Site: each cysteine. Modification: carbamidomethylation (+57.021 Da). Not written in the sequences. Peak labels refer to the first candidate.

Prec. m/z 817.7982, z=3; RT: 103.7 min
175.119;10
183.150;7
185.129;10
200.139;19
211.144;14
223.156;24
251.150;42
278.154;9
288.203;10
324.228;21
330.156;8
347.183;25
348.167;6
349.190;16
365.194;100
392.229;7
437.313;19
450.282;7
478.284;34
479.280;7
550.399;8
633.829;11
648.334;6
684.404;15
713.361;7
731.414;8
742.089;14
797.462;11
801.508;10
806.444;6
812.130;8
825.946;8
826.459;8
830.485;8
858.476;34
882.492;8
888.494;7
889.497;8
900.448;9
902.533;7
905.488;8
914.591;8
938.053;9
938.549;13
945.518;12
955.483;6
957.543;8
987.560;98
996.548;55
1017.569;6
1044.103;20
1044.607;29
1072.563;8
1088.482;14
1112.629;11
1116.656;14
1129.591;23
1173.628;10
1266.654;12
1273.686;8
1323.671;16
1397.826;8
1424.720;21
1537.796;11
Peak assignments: 278.15: y(2), 349.19: y(3), 648.33: y(6), 858.48: y(8), 957.54: y(9), 479.28: y(9)²⁺, 1072.56: y(10), 1129.59: y(11), 1266.65: y(12), 633.83: y(12)²⁺, 1323.67: y(13), 1424.72: y(14), 1537.80: y(15), 825.95: y(16)²⁺, 882.49: y(17)²⁺, 987.56: y(19)²⁺, 1044.10: y(20)²⁺, 1112.63: y(21)²⁺, 742.09: y(21)³⁺, 365.19: b(3), 478.28: b(4), 801.51: b(7), 914.59: b(8), 797.46: b(15)²⁺, 902.53: b(17)²⁺, 938.05: b(18)²⁺, 347.18: b(3)-H2O, 348.17: b(3)-NH3, 200.14: a(2), 450.28: a(4), 812.13: precursor-NH3³⁺, 183.15: int. LP-CO, 185.13: int. LA, 211.14: int. LP, 223.16: int. LH-CO, 251.15: int. LH, 324.23: int. LPI, 437.31: int. LPII, 550.40: int. PIIII, 938.55: b(18)²⁺ isotope, 1044.61: y(20)²⁺ isotope
Best candidate: NLHLPIIIITGHGDVPLAVEAMK
Probability: 0.99
PTMs: none
Formula: C112H187N29O30S
Calculated mass: 2450.3719 Da
Intensity explained: 75%
Observed mass: 2450.373 Da

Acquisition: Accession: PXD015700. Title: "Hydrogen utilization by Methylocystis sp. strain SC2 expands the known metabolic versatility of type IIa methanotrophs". The biological material was derived from Methylocystis hydrogenophila. Recorded for this sample: strain: SC2; material: cells. The digesting enzyme was trypsin. The instrument in this experiment was Q Exactive.